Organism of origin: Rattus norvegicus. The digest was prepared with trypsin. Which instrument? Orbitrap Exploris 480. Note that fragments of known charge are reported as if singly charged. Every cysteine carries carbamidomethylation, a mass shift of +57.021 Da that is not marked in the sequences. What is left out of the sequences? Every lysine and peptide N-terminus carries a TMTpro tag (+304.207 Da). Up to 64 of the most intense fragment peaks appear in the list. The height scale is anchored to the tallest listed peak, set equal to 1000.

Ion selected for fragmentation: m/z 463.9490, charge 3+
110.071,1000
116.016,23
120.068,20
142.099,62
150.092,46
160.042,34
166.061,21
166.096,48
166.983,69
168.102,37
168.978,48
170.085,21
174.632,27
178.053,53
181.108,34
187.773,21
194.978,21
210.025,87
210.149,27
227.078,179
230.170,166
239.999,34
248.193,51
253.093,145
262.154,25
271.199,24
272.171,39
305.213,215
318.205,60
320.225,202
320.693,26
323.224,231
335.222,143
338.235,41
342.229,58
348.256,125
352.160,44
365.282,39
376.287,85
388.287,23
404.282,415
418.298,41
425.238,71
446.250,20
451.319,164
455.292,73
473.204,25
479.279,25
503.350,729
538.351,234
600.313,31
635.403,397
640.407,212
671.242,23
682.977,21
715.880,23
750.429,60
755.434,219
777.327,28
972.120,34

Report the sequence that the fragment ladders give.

For precursor m/z 463.9490 and charge 3+: neutral mass 1388.825 Da.

The y-ion series, read from the C-terminus, with a start of 19.018 (water plus a proton):
y1 451.319: +432.301 = K(+304.21)
y2 538.351: +87.032 = S
y3 635.403: +97.052 = P
y4 750.429: +115.026 = D
Spacing between the final y ion and MH+: 639.40 = a gap, not read here

b series, N-terminal end first, starting from the mass of a proton (1.007):
b1 404.282: +403.275 = V with the terminal +304.21
b2 503.350: +99.068 = V
b3 640.407: +137.057 = H
b4 755.434: +115.027 = D
Last b ion to MH+ minus water: 616.39 = a gap, not read here

Match: VVHDPSK, calculated mass 1388.827 Da.

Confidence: high, 99%
What each peak is:
m/z 451.319: y1
m/z 538.351: y2
m/z 635.403: y3
m/z 318.205: y3++
m/z 750.429: y4
m/z 404.282: b1
m/z 503.350: b2
m/z 640.407: b3
m/z 755.434: b4
m/z 376.287: a1
m/z 253.093: internal-HD
m/z 352.160: internal-VHD
m/z 110.071: imm. H
m/z 305.213: whole tag